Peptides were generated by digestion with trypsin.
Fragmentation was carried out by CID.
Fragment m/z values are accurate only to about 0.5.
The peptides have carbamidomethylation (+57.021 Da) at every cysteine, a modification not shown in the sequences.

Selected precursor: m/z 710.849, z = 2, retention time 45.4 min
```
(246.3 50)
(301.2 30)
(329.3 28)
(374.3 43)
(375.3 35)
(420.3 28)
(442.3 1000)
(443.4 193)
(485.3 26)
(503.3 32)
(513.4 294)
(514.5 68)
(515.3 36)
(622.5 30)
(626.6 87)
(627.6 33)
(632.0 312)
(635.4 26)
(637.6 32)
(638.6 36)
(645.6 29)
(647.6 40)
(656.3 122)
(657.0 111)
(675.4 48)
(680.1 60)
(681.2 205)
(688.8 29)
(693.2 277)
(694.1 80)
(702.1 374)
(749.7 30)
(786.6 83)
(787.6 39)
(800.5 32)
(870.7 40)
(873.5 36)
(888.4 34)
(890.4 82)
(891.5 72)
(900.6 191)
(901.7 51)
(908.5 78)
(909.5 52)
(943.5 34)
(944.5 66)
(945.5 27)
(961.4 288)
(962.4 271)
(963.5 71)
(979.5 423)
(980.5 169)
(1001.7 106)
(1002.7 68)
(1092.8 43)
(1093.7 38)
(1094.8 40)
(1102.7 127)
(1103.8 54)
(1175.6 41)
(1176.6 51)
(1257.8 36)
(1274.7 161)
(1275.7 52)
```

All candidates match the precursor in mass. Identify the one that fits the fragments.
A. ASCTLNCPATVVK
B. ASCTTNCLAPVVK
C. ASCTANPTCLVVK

It is B, ASCTTNCLAPVVK. b and y ions with a match: 10 for A, 16 for B and 10 for C.

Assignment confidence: very strong
Identified fragments: 246.3 y2+, 301.2 b3-H2O+, 420.3 b4+, 442.3 y4+, 443.4 y4+ isotope, 503.3 b5-H2O+, 513.4 y5+, 514.5 y5+ isotope, 626.6 y6+, 627.6 y6+ isotope, 632.0 y11++, 635.4 b6+, 702.1 parent-H2O++, 786.6 y7+, 787.6 y7+ isotope, 890.4 b8-H2O+, 900.6 y8+, 901.7 y8+ isotope, 908.5 b8+, 909.5 b8+ isotope, 961.4 b9-H2O+, 979.5 b9+, 980.5 b9+ isotope, 1001.7 y9+, 1002.7 y9+ isotope, 1102.7 y10+, 1103.8 y10+ isotope, 1175.6 b11+, 1257.8 b12-NH3+, 1274.7 b12+, 1275.7 b12+ isotope